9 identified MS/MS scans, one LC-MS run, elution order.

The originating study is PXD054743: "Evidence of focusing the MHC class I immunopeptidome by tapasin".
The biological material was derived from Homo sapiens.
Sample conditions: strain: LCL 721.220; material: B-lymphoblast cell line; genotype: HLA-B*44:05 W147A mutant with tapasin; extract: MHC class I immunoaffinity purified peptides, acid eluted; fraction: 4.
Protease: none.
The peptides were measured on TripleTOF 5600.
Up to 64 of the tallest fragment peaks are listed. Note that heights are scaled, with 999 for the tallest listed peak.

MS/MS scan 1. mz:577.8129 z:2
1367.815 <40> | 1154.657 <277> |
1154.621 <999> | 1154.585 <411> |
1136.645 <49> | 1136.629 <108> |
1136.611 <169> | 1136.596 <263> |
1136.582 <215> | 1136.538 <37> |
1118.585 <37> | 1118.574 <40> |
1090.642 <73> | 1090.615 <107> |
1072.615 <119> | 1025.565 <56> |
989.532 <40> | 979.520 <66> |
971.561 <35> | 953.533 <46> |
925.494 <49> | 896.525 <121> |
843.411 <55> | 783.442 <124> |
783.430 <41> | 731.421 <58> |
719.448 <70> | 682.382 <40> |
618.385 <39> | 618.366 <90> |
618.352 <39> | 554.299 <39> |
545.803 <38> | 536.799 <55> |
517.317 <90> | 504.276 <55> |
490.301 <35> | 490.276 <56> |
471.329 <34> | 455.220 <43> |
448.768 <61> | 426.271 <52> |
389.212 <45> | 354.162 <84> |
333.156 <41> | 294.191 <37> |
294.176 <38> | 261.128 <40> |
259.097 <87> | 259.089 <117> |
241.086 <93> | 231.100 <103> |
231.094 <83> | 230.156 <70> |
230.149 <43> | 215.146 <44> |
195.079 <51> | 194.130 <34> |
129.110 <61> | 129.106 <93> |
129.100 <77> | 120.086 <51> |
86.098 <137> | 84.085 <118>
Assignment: EEITKM[Oxidation]LKF - confident
Annotation: 294.176 (y2); 554.299 (y4); 783.442 (y6); 896.525 (y7); 448.768 (y7++); 1025.565 (y8); 259.089 (b2); 989.532 (b8); 490.301 (y4-CH4SO); 719.448 (y6-CH4SO); 504.276 (y8-H2O++); 354.162 (b3-H2O); 231.100 (a2); 545.803 (precursor-CH4SO++); 1154.621 (precursor); 517.317 (int(KM[Oxidation]LK)); 86.098 (immonium L/I)

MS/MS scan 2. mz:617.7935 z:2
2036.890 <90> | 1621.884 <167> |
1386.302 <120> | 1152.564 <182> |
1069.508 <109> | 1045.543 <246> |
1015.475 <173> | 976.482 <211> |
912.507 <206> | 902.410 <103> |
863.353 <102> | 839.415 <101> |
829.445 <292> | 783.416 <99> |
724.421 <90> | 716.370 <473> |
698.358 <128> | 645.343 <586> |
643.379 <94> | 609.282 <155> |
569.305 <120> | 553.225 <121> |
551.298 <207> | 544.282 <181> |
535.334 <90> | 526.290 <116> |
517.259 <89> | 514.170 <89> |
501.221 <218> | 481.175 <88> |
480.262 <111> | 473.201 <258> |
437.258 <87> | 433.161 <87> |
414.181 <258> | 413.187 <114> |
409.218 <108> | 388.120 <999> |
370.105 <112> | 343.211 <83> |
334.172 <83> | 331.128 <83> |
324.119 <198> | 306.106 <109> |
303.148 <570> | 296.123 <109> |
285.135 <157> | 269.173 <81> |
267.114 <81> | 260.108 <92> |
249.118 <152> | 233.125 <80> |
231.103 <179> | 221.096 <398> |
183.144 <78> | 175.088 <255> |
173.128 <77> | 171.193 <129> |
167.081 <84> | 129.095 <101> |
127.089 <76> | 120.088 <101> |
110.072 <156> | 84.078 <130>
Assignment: EEM[Oxidation]IATLQHF - confident
Annotation: 303.148 (y2); 544.282 (y4); 645.343 (y5); 716.370 (y6); 829.445 (y7); 976.482 (y8); 1069.508 (b9); 285.135 (y2-H2O); 413.187 (y3-H2O); 414.181 (y3-NH3); 698.358 (y6-H2O); 388.120 (b3-H2O); 501.221 (b4-H2O); 231.103 (a2); 609.282 (precursor-NH3++); 480.262 (int(TLQH)); 110.072 (immonium H)

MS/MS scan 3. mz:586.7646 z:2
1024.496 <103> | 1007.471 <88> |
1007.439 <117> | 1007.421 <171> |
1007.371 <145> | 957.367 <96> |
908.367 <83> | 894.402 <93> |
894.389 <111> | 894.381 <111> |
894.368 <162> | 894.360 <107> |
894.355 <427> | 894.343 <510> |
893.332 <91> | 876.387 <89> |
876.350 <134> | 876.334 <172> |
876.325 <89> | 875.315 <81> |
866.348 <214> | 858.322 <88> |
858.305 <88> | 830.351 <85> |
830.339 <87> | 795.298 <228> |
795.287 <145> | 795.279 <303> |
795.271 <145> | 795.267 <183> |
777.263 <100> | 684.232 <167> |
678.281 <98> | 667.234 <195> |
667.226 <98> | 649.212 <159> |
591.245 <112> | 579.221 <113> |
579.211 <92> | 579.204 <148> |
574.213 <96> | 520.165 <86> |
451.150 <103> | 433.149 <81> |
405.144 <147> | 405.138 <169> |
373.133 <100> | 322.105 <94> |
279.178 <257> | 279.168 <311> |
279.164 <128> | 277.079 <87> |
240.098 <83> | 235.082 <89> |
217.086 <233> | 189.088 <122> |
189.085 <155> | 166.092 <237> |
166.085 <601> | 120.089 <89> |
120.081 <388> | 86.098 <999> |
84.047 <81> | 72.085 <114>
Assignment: SESSM[Oxidation]EQVLF - confident
Annotation: 166.085 (y1); 279.168 (y2); 217.086 (b2); 667.226 (b6); 795.279 (b7); 894.355 (b8); 1007.439 (b9); 373.133 (b4-H2O); 520.165 (b5-H2O); 649.212 (b6-H2O); 777.263 (b7-H2O); 830.351 (b8-CH4SO); 876.334 (b8-H2O); 189.088 (a2); 866.348 (a8); 322.105 (int(SSM[Oxidation])); 405.144 (int(M[Oxidation]EQ)); 451.150 (int(ESSM[Oxidation])); 84.047 (immonium E-H2O); 86.098 (immonium L/I); 120.081 (immonium F)

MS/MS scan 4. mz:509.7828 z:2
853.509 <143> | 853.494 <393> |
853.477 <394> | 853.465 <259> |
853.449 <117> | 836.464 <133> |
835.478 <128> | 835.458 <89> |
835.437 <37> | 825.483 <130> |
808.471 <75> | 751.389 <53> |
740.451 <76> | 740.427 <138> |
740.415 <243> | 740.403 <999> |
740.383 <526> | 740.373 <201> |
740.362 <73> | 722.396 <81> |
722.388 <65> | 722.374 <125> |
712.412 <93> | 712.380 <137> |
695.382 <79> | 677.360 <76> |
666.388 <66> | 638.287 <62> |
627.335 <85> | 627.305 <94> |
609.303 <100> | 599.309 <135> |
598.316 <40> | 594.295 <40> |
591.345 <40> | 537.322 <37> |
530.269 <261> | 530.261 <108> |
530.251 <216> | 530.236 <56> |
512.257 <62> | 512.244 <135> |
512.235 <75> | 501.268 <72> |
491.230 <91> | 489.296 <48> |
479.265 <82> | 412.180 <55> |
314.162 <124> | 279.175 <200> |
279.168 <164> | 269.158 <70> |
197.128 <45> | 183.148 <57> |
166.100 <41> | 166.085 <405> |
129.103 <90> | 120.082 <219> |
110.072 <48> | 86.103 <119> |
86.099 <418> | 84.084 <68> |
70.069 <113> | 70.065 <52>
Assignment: KEGNTPLLF - confident
Annotation: 166.085 (y1); 279.168 (y2); 489.296 (y4); 530.261 (b5); 627.305 (b6); 314.162 (b6++); 740.403 (b7); 853.477 (b8); 412.180 (b4-NH3); 512.244 (b5-H2O); 609.303 (b6-H2O); 722.388 (b7-H2O); 835.458 (b8-H2O); 836.464 (b8-NH3); 599.309 (a6); 825.483 (a8); 501.268 (precursor-NH3++); 70.065 (immonium P); 86.099 (immonium L/I); 120.082 (immonium F)

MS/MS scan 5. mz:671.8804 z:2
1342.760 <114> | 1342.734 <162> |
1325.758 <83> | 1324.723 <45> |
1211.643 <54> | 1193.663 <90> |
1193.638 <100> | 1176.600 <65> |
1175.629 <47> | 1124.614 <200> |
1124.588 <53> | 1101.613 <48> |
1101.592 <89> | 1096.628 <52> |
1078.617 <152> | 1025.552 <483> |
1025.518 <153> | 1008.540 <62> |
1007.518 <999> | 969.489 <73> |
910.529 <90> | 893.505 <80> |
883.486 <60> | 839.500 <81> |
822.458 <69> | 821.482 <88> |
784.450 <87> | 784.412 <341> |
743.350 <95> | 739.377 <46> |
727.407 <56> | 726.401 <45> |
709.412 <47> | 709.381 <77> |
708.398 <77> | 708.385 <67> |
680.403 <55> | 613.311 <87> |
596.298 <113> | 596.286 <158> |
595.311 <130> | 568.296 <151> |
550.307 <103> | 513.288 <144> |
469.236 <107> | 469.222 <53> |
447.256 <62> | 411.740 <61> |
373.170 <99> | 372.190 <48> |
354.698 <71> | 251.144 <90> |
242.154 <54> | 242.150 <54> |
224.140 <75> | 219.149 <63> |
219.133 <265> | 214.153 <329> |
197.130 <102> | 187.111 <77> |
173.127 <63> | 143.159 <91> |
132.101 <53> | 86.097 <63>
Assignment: QLPHHILADVSL - confident
Annotation: 132.101 (y1); 219.133 (y2); 1101.613 (y10); 242.150 (b2); 613.311 (b5); 726.401 (b6); 839.500 (b7); 910.529 (b8); 1025.552 (b9); 513.288 (b9++); 1124.614 (b10); 1211.643 (b11); 224.140 (b2-H2O); 595.311 (b5-H2O); 596.298 (b5-NH3); 708.398 (b6-H2O); 709.381 (b6-NH3); 354.698 (b6-H2O++); 821.482 (b7-H2O); 822.458 (b7-NH3); 411.740 (b7-NH3++); 893.505 (b8-NH3); 447.256 (b8-NH3++); 1007.518 (b9-H2O); 1008.540 (b9-NH3); 1193.638 (b11-H2O); 214.153 (a2); 1096.628 (a10); 1342.734 (precursor); 187.111 (int(VS)); 373.170 (int(ADVS)); 86.097 (immonium L/I); 709.412 (b6-H2O iso1)

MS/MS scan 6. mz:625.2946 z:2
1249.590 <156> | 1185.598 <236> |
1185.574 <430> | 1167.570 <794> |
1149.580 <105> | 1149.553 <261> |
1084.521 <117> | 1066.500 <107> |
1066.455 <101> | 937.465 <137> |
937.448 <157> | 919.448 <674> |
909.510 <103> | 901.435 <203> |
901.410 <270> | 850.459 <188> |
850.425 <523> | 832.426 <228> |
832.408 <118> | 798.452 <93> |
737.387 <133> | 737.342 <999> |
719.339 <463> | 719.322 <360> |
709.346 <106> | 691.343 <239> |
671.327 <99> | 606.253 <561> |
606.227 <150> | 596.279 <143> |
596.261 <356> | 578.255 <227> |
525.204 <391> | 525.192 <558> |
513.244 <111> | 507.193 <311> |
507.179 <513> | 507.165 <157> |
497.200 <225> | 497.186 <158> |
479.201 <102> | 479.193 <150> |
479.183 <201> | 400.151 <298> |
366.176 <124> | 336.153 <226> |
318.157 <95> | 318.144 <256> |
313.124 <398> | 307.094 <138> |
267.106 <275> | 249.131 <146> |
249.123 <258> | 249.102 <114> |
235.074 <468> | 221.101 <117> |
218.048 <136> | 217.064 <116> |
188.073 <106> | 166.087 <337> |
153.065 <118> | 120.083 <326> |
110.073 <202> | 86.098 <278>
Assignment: EEEHVILSM[Oxidation]F - confident
Annotation: 166.087 (y1); 313.124 (y2); 400.151 (y3); 513.244 (y4); 525.192 (b4); 737.342 (b6); 850.425 (b7); 937.465 (b8); 1084.521 (b9); 249.123 (y2-CH4SO); 336.153 (y3-CH4SO); 798.452 (y7-CH4SO); 507.179 (b4-H2O); 606.253 (b5-H2O); 719.339 (b6-H2O); 832.426 (b7-H2O); 919.448 (b8-H2O); 1066.500 (b9-H2O); 497.200 (a4); 709.346 (a6); 1249.590 (precursor); 217.064 (int(SM[Oxidation]-H2O)); 235.074 (int(SM[Oxidation])); 249.102 (int(EH-H2O)); 267.106 (int(EH)); 366.176 (int(EHV)); 86.098 (immonium L/I); 110.073 (immonium H); 120.083 (immonium F)

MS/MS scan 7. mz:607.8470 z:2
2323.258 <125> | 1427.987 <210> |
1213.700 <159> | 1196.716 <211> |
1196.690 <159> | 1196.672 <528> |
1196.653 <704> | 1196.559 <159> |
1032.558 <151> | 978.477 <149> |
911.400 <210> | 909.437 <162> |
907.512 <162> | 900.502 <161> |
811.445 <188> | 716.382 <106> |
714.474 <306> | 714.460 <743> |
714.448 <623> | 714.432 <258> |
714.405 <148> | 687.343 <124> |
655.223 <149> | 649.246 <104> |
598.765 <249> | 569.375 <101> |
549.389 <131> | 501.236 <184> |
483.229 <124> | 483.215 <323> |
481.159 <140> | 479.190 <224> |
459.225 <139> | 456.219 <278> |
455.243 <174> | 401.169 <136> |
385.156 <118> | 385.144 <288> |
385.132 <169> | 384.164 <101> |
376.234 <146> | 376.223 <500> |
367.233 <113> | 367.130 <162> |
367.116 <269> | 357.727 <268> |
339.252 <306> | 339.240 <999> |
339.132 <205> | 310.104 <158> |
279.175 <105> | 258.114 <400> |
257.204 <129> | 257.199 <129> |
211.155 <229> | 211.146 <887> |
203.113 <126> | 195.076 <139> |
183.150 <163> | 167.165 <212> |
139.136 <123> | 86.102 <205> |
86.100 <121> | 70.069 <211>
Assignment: QESGVPLKPLF - fairly confident
Annotation: 279.175 (y2); 376.223 (y3); 714.460 (y6); 357.727 (y6++); 258.114 (b2); 501.236 (b5); 384.164 (b4-H2O); 385.132 (b4-NH3); 483.215 (b5-H2O); 1032.558 (b10-NH3); 86.100 (immonium L/I)

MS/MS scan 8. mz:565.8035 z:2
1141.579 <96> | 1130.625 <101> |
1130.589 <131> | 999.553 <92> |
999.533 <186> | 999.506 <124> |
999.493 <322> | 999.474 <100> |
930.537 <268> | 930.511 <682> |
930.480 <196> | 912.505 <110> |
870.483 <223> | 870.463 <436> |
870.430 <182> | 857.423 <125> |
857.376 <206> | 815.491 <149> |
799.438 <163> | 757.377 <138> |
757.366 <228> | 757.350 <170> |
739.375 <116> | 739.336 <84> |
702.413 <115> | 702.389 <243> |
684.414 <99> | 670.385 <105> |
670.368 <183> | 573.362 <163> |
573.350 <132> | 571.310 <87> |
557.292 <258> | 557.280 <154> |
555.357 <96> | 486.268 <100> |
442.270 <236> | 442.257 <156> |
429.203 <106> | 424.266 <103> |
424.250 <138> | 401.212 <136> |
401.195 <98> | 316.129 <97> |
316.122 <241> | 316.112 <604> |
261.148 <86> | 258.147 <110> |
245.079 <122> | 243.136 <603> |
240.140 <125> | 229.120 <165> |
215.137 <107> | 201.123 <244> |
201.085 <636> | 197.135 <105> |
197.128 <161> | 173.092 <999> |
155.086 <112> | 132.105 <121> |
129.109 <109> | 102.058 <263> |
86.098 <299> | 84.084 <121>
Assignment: AEDLEKALEL - confident
Annotation: 132.105 (y1); 261.148 (y2); 573.362 (y5); 702.413 (y6); 815.491 (y7); 930.511 (y8); 201.085 (b2); 316.112 (b3); 429.203 (b4); 757.377 (b7); 870.463 (b8); 999.493 (b9); 243.136 (y2-H2O); 555.357 (y5-H2O); 684.414 (y6-H2O); 912.505 (y8-H2O); 739.375 (b7-H2O); 173.092 (a2); 557.292 (precursor-NH3++); 1130.589 (precursor); 201.123 (int(DL-CO)); 229.120 (int(DL)); 240.140 (int(EK-H2O)); 245.079 (int(ED)); 258.147 (int(EK)); 442.270 (int(LEKA)); 84.084 (immonium K-NH3); 86.098 (immonium L/I); 102.058 (immonium E)

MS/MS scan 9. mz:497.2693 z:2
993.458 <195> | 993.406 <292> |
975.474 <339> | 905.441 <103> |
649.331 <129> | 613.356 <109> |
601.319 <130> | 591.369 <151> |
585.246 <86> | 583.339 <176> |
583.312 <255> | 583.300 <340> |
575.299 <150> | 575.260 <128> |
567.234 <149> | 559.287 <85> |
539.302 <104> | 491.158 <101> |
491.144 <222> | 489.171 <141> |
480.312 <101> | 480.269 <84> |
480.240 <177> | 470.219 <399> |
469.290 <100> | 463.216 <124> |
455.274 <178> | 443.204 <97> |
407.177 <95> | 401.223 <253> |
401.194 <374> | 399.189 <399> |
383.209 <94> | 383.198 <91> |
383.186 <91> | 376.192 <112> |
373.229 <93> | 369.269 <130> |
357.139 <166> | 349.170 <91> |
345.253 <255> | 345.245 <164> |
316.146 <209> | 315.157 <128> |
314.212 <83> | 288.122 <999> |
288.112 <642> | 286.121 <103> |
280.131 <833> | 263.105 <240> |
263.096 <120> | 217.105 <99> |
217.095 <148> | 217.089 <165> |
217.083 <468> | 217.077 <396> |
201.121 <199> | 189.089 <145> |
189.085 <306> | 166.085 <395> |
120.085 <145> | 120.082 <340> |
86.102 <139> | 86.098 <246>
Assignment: SEALLSLNF - confident
Annotation: 166.085 (y1); 280.131 (y2); 480.240 (y4); 217.083 (b2); 288.122 (b3); 401.194 (b4); 601.319 (b6); 263.105 (y2-NH3); 376.192 (y3-NH3); 463.216 (y4-NH3); 575.299 (y5-H2O); 383.198 (b4-H2O); 583.312 (b6-H2O); 189.085 (a2); 314.212 (int(LLS)); 86.098 (immonium L/I); 120.082 (immonium F)